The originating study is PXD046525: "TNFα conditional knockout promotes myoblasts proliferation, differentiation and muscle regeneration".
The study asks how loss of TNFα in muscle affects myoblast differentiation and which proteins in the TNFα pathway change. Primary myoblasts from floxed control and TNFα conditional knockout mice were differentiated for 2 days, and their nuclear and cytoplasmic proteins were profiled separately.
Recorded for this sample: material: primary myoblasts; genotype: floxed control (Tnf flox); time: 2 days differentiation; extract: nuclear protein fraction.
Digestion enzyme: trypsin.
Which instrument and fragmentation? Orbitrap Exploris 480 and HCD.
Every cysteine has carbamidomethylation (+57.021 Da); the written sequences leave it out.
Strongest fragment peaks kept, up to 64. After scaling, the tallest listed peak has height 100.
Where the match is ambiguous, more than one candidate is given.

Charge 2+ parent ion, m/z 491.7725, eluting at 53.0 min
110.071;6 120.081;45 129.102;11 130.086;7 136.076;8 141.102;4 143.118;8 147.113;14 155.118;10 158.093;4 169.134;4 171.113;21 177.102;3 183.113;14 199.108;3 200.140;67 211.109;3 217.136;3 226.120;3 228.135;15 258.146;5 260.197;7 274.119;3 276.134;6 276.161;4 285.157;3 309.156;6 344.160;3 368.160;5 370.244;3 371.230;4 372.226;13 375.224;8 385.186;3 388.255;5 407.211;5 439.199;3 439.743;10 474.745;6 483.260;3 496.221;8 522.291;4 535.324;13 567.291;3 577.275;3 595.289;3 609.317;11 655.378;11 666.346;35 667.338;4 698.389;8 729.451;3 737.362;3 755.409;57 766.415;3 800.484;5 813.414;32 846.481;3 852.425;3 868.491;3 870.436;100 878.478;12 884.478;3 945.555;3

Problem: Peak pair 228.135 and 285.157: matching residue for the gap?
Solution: Here the gap is 57.022, a match for glycine (G) with its residue mass of 57.021.

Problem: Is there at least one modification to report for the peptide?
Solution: No, none to report.

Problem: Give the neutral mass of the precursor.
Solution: Computed: 981.530 Da. Method: (m/z − 1.00728) × 2.

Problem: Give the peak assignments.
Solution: y1 = 147.11 | y2 = 260.20 | y3 = 388.26 | y4 = 535.32 | y5 = 698.39 | y6 = 755.41 | y7 = 868.49 | b2 = 228.14 | b3 = 285.16 | b5 = 595.29 | y1-18 = 129.10 | y1-17 = 130.09 | y3-18 = 370.24 | y3-17 = 371.23 | b2-17 = 211.11 | b5-18 = 577.28 | a2 = 200.14 | a5 = 567.29 | precursor-17^2+ = 483.26 | int GYF = 368.16 | int YFQ = 439.20 | int GYFQ = 496.22 | imm(F) = 120.08 | imm(Y) = 136.08

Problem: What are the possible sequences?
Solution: NLGYFQLK (very strong, 99%)

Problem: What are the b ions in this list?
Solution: b2, b3 and b5.

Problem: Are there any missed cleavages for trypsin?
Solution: Zero.